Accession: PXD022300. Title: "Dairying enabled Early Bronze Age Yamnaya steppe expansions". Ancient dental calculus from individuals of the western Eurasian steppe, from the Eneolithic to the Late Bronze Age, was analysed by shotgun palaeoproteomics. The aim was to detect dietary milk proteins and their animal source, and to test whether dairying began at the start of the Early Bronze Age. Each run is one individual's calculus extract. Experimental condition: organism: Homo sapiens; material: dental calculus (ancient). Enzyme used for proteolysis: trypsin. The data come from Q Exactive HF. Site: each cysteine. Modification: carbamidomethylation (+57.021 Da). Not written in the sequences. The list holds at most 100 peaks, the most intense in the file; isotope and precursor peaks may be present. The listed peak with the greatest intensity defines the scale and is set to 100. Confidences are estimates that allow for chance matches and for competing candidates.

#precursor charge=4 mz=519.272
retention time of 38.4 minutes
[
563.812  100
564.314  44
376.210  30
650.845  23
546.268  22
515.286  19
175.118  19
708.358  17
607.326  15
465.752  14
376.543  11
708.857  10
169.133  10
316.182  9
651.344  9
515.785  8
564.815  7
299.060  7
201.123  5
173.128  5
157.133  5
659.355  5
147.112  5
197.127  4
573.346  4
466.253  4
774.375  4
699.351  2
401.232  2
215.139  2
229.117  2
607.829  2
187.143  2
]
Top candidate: LRM(+15.99)ELDSSPVEIDELRR - 99%
Chemical formula: C86H148N26O31S; Calculated mass: 2073.0525 Da; Intensity explained: 92%; Measured neutral mass: 2073.059 Da; Order not shown by the fragments: L1-E4, I12-D13, E14-R16
Explained peaks: y1 +R (175.12); y4 +ELR (573.35); y6++ +ID (401.23); y7++ +E (465.75); y8++ +V (515.29); y9++ +P (563.81); y9+++ (376.21); y10++ +S (607.33); y11++ +S (650.85); y12++ +D (708.36); b4 (546.27); b5 +L (659.36); b6 +D (774.38); y12-H2O++ (699.35); int. PV-CO (169.13); int. PV (197.13); int. LD-CO (201.12); int. LD (229.12); y9+++ iso1 (376.54); y7++ iso1 (466.25); y8++ iso1 (515.79); y9++ iso1 (564.31); y9++ iso2 (564.82); y10++ iso1 (607.83); y11++ iso1 (651.34); y12++ iso1 (708.86)